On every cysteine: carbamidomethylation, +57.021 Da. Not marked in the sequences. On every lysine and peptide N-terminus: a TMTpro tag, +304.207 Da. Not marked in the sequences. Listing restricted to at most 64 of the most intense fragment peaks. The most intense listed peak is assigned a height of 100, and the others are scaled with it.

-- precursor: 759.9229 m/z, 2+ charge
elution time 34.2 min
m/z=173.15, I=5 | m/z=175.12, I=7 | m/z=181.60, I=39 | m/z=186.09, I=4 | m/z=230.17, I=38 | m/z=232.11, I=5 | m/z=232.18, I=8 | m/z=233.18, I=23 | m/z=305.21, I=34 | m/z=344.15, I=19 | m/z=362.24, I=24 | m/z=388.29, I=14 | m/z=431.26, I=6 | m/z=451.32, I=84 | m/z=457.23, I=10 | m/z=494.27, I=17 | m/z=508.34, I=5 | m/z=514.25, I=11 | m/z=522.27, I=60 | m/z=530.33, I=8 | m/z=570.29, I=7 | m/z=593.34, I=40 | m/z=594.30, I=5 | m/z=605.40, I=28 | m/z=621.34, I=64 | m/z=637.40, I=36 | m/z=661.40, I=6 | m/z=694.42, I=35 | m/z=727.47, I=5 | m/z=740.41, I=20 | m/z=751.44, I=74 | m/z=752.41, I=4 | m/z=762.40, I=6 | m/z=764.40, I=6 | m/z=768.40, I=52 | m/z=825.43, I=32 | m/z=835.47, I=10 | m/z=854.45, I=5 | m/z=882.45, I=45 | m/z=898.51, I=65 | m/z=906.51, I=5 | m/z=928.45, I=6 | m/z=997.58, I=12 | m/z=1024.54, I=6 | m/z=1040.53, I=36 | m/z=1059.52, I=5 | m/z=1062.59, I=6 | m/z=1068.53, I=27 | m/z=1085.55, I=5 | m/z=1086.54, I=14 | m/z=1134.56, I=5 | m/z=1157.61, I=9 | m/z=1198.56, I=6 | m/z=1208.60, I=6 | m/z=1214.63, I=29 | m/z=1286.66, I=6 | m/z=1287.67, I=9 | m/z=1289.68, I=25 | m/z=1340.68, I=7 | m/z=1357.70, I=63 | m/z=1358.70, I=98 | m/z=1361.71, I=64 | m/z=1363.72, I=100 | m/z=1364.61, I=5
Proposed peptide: GCVFGGWK
Certainty: firm
Bond coverage: 7 of 7; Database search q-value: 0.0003; Order not fixed by the main ion series: none
Fragment matches: 305.21: whole tag | 362.24: b1 | 451.32: y1 | 494.27: a2 | 522.27: b2 | 593.34: a3 | 621.34: b3 | 637.40: y2 | 694.42: y3 | 740.41: a4 | 751.44: y4 | 768.40: b4 | 825.43: b5 | 854.45: a6 | 882.45: b6 | 898.51: y5 | 997.58: y6 | 1040.53: a7 | 1068.53: b7 | 1157.61: y7

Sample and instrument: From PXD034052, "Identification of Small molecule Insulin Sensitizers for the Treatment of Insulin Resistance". Species sampled: Mus musculus. Sample conditions: multiplex: pooled TMTpro-16plex channels of mixed experimental conditions. The digest was prepared with trypsin. MS2 spectra: HCD, acquired on Orbitrap Eclipse.